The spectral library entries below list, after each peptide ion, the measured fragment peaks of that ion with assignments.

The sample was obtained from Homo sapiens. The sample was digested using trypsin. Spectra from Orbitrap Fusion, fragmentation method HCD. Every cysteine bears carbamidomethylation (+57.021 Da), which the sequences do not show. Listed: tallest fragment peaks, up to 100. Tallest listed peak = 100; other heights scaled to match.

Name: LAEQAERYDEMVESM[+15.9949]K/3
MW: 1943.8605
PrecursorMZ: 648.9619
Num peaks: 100
101.071 3 Imm-Q
102.055 7 Imm-E
104.053 7 Imm-M
112.050 4
114.801 2
129.066 6
129.102 18 y1-H2O
130.086 3 y1-NH3
131.293 2
132.481 2
136.076 6 Imm-Y
136.163 2
142.166 3
146.233 3
147.076 5
147.113 9 y1
148.060 2
156.896 3
157.133 86 a2
169.691 3
173.092 4 internal AE-CO
173.487 37
173.496 4
179.760 2
181.449 3
184.674 3
185.128 83 b2
201.087 11 internal AE
212.877 3
229.117 3 internal VE
230.149 4 y2-CH4SO
235.074 4 internal SM[+15.9949]
237.124 7
240.098 11 internal EQ-H2O
258.108 6 internal EQ
286.175 4 a3
294.148 10 y2
311.136 5 internal AEQ-H2O
312.046 3
314.171 11 b3
317.182 11 y3-CH4SO
329.145 6 internal AEQ
331.199 4
363.169 5 y3-H2O
381.180 29 y3
435.197 4 internal RYD
442.230 5 b4
446.224 9 y4-CH4SO
510.223 38 y4
545.293 8 y5-CH4SO
564.242 5 internal ERYD
603.277 9 b10(2+)
609.292 28 y5
611.292 4
620.788 3
651.278 8
652.284 9 y10(2+)
676.335 4 y6-CH4SO
684.811 5 y11-CH4SO(2+)
685.313 10
716.809 20 y11(2+)
720.328 22 y12-CH4SO(2+)
740.334 14 y6
743.323 5 y12-H2O(2+)
750.345 11
752.328 50 y12(2+)
775.849 7
784.357 17 y13-CH4SO(2+)
784.859 23 y13-CH4SO(2+) 13C
806.379 5
807.847 15 y13-NH3(2+)
816.355 45 y13(2+)
831.358 7
839.873 10
840.372 12
848.878 60 y14-CH4SO(2+)
863.355 5
869.372 8 y7
871.872 18 y14-H2O(2+)
872.374 21 y14-H2O(2+) 13C
875.890 7
880.878 100 y14(2+)
884.397 47 y15-CH4SO(2+)
892.380 9
907.889 13 y15-NH3(2+)
916.397 66 y15(2+)
963.415 6
1003.413 9
1021.409 4
1033.495 4
1134.443 7
1147.473 4 y9
1152.464 5
1205.545 9 b10
1251.532 8
1322.553 4
1380.578 8
1422.631 4
1451.625 5
1950.849 4
Probability correct: 0.99

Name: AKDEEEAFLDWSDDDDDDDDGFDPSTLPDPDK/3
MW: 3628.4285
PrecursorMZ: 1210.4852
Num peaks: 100
126.055 6
134.498 4
134.534 8
134.572 11
134.578 4
134.609 8
134.615 4
134.646 4
138.055 6
159.092 4 Imm-W
168.066 4
173.485 30
173.495 14
186.076 10
197.044 3
204.087 25
214.071 4
274.092 38
292.103 15
359.192 26 y3
362.108 9
366.140 22
451.218 6
474.219 4 y4
485.247 4 y9(2+)
495.182 12
553.261 3 y5-H2O
571.273 100 y5
657.237 9
684.293 3
684.355 22 y6
702.291 12 b6
741.220 4
769.322 3
773.331 20 b7
785.405 5 y7
846.429 3
849.350 3
875.412 3
920.400 27 b8
943.315 3
967.980 8
969.490 73 y9
989.893 3 y18(2+)
998.877 5 b17(2+)
1033.485 37 b9
1037.915 4
1047.403 5 y19(2+)
1056.393 4 b18(2+)
1056.902 9
1070.018 4
1084.516 41 y10
1096.576 3
1104.905 3 y20(2+)
1105.416 8
1113.905 4 b19(2+)
1114.413 9 b19(2+) 13C
1127.406 3
1129.961 3
1139.460 4
1140.467 5
1148.535 26
1148.931 27
1157.996 5
1159.007 5
1171.422 6 b20(2+)
1171.925 16 b20(2+) 13C
1190.806 4
1199.140 5
1200.439 4
1204.487 8 p-H2O(3+)
1204.651 3
1207.484 5
1215.526 3
1231.584 6 y11
1235.294 3
1241.463 16 y22(2+)
1273.469 12 b22(2+)
1288.606 12 y12
1298.987 18 y23(2+)
1313.520 3
1330.982 26 b23(2+)
1334.587 18 b11
1335.607 11
1336.593 5
1344.513 3
1355.525 7 y24(2+)
1380.012 3
1403.633 6 y13
1422.637 3
1429.061 3 y25(2+)
1429.558 6 y25(2+) 13C
1456.059 3 y26-NH3(2+)
1464.540 3 b26-H2O(2+)
1474.046 4
1521.588 3 b27-NH3(2+)
1522.085 8 b27-NH3(2+) 13C
1530.108 8
1537.643 4
1538.651 5
Probability correct: 0.99